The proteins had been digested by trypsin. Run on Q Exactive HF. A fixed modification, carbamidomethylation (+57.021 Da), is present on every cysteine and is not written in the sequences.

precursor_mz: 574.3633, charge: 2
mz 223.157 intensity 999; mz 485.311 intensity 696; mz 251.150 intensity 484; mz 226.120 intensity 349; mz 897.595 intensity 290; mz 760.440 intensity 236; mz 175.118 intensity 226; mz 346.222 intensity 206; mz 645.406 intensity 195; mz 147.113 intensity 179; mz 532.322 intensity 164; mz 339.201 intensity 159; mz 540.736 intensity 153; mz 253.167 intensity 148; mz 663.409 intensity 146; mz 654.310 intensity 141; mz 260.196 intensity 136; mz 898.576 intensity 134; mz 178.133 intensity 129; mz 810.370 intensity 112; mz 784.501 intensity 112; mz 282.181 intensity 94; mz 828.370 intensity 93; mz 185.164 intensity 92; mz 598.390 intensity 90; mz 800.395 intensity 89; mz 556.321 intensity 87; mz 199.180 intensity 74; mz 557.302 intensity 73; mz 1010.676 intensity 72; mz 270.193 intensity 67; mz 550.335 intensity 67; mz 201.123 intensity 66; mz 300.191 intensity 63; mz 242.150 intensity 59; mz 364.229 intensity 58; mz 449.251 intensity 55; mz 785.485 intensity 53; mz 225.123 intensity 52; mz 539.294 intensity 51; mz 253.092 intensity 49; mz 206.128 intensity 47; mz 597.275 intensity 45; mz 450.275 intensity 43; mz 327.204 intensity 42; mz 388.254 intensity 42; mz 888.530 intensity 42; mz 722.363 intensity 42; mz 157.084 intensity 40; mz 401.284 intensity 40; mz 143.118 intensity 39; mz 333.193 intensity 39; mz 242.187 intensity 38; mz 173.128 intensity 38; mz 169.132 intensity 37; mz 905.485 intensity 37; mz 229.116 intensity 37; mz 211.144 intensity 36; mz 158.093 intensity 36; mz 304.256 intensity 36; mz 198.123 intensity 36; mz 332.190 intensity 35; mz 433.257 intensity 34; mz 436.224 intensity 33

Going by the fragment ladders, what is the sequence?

The precursor is at m/z 574.3633, its charge is 2+, and its neutral mass is 1146.712 Da.

y-ion ladder, read starting at the C-terminus, from H2O plus a proton (19.018):
y1 147.113: +128.095 = K
y2 260.196: +113.083 = L/I
y3 388.254: +128.058 = Q
y4 485.311: +97.057 = P
y5 598.390: +113.079 = L/I
y7 784.501: +186.111 = a gap consistent with S + V
y8 897.595: +113.094 = L/I
y9 1010.676: +113.081 = L/I
Last y -> MH+ (whole peptide): 137.04 = H

With a proton (1.007) as the starting point, the b ladder from the N-terminus reads:
b2 251.150: +250.143 = a gap consistent with H + L/I
b3 364.229: +113.079 = L/I
b5 550.335: +186.106 = a gap consistent with S + V
b6 663.409: +113.074 = L/I
b8 888.530: +225.121 = a gap consistent with P + Q
End of the b ladder to MH+ - H2O: 241.18 = a gap consistent with K + L/I

Reading, N- to C-terminus: HLL[186.106]LPQLK (unresolved stretches are given as masses). Any L could be I.

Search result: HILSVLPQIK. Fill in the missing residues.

186.106: SV, 186.100 by calculation
The peptide's calculated mass is 1146.712 Da.

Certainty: 99%
Fragment ions: 147.113 is y1 +K, 260.196 is y2 +I, 388.254 is y3 +Q, 485.311 is y4 +P, 598.390 is y5 +L, 784.501 is y7 +SV, 897.595 is y8 +L, 1010.676 is y9 +I, 251.150 is b2 +HI, 364.229 is b3 +L, 550.335 is b5 +SV, 663.409 is b6 +L, 888.530 is b8 +PQ, 242.187 is y2-H2O, 346.222 is b3-H2O, 433.257 is b4-H2O, 532.322 is b5-H2O, 645.406 is b6-H2O, 223.157 is a2, 173.128 is int LS-CO, 198.123 is int PQ-CO, 201.123 is int LS, 211.144 is int LP, 226.120 is int PQ, 242.150 is int QI, 282.181 is int LSV-H2O, 300.191 is int LSV, 339.201 is int LPQ